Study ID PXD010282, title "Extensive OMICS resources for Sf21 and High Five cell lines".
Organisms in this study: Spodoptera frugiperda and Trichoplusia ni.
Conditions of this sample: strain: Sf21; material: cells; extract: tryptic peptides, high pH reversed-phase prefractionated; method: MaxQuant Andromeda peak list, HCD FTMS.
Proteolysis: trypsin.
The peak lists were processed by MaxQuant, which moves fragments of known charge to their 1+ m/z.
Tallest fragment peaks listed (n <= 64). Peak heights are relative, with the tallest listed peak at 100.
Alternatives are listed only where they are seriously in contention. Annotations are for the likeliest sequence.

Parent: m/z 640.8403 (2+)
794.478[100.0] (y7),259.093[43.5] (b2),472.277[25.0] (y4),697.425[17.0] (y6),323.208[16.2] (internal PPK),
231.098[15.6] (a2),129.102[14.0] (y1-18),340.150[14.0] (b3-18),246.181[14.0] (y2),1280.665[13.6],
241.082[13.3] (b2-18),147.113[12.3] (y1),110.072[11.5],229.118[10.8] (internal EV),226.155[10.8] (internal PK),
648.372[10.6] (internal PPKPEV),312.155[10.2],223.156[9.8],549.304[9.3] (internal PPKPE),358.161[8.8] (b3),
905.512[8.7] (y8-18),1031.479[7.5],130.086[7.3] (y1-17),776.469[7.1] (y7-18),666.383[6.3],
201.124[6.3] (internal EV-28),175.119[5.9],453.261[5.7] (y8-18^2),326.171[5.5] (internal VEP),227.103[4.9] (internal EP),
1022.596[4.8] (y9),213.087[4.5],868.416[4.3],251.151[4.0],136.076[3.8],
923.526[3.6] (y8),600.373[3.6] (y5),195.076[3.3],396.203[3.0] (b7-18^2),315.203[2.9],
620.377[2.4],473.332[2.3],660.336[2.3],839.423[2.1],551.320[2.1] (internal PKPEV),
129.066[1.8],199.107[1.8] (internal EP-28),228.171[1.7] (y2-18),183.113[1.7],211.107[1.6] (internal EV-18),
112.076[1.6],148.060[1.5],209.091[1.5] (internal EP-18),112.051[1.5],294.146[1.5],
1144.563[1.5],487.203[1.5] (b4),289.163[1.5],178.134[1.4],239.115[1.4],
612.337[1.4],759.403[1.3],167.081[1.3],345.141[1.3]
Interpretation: EEVEPPKPEVK
Reliability: 99%
Mods: none
Molecular formula: C57H93N13O20
Mass error: +0.1 ppm
Explained intensity: 78%
Bond coverage: 8 of 10
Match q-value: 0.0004
Precursor neutral mass: 1279.666 Da
Order not shown by the fragments: P8-E9